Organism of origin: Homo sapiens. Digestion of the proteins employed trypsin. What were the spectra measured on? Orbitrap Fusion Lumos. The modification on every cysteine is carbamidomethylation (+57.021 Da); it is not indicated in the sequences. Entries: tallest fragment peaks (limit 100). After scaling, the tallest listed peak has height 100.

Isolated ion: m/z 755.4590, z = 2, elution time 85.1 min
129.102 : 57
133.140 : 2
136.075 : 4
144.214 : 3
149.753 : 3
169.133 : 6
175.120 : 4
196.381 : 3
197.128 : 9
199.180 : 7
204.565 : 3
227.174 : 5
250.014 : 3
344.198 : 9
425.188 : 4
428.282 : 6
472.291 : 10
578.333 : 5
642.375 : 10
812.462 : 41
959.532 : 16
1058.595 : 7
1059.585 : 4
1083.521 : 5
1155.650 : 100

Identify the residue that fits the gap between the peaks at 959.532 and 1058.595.
Subtraction gives 99.063, which matches the residue mass of valine (V) (99.068).

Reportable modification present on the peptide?
No, none.

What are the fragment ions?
{"169.133": "internal PV-CO", "175.120": "y1", "197.128": "internal PV", "199.180": "a2", "227.174": "b2", "344.198": "internal PVF", "472.291": "y4", "578.333": "y11++", "642.375": "y12++", "812.462": "y8", "959.532": "y9", "1058.595": "y10", "1155.650": "y11"}

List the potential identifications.
LLKPVFPGSVPSIR
Probability correct: 99%